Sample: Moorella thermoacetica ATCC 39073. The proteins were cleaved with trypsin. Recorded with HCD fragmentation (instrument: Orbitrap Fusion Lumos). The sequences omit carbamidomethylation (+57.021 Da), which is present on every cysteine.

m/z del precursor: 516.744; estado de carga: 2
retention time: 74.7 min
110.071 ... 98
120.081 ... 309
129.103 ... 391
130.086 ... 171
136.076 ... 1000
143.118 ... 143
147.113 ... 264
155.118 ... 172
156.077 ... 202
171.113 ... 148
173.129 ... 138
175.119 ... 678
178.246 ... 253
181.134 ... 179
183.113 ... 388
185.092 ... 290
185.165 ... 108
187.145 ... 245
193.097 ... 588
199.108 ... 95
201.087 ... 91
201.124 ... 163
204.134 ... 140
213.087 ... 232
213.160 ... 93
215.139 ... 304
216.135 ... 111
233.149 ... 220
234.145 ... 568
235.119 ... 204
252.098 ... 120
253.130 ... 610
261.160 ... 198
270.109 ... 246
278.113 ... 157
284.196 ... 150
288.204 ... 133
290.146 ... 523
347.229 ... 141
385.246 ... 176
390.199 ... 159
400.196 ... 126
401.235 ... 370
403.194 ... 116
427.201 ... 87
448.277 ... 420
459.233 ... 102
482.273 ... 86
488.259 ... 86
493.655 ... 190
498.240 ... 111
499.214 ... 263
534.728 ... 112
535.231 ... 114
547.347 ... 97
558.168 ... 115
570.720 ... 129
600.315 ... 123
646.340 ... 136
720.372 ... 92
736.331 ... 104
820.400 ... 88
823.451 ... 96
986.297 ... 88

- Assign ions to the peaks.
  * 156.077 = y1+
* 253.130 = y2+
* 400.196 = y3+
* 600.315 = y5+
* 820.400 = y7+
* 459.233 = y8++
* 213.087 = b2+
* 270.109 = b3+
* 235.119 = y2-H2O+
* 252.098 = b3-H2O+
* 185.092 = a2+
* 110.071 = imm(H)
* 120.081 = imm(F)
* 136.076 = imm(Y)

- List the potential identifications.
  1. DPGYSIFPH - 99%

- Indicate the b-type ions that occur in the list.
  b2 and b3.

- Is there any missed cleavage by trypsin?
  No site was missed.

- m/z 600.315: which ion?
  The peak at m/z 600.315 is y5+: the last 5 residues (SIFPH), charge 1+.